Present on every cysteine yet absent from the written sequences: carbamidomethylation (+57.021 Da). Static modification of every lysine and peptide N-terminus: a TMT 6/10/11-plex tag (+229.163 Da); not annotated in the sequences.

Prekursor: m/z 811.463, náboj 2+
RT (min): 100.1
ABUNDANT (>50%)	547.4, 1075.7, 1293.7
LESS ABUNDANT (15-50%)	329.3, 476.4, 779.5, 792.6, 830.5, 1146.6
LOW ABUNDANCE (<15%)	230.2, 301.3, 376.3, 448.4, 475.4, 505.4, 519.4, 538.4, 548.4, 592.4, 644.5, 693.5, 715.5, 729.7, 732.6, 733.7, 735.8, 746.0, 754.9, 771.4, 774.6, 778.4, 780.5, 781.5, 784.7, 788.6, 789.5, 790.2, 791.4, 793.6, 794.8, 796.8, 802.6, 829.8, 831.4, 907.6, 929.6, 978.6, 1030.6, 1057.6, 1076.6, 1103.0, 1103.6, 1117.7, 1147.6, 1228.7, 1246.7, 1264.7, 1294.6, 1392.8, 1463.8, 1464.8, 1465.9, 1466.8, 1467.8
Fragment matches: 301.3 a1, 329.3 b1, 376.3 y1, 448.4 a2, 476.4 b2, 505.4 y2, 519.4 a3, 538.4 y8 2+, 547.4 b3, 548.4 b3 13C, 592.4 y3, 644.5 b4, 693.5 y4, 715.5 b5, 774.6 y5-H2O, 792.6 y5, 793.6 y5 13C, 802.6 p-H2O 2+, 830.5 b6, 831.4 b6 13C, 907.6 y6, 929.6 b7, 978.6 y7, 1030.6 b8, 1057.6 y8-H2O, 1075.7 y8, 1076.6 y8 13C, 1117.7 b9, 1146.6 y9, 1147.6 y9 13C, 1228.7 b10-H2O, 1246.7 b10, 1293.7 y10, 1294.6 y10 13C
Suggested sequence: VFAPADVTSEK
Assignment confidence: very high, 99%
Explained intensity: 75%
Backbone bonds with an ion: 10 of 10
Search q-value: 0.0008
Protein: 3-hydroxyacyl-CoA dehydrogenase type-2 (HSD17B10, Q99714)
Taxon: Homo sapiens
Specificity: one end was not made by the enzyme

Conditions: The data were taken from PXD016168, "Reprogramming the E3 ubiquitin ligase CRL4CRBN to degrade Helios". Species: Homo sapiens. The sample: run type: fraction series; strain: Jurkat; material: cells; health: T-cell acute lymphoblastic leukemia cell line; time: 4 hours; tmt channels: vehicle (DMSO) x3, ALV1 1 µM, ALV2 1 µM; fraction: 24. Proteolysis: trypsin. Acquisition: CID on Orbitrap Fusion Lumos. Low-resolution MS/MS; allow 0.5 m/z on fragment masses.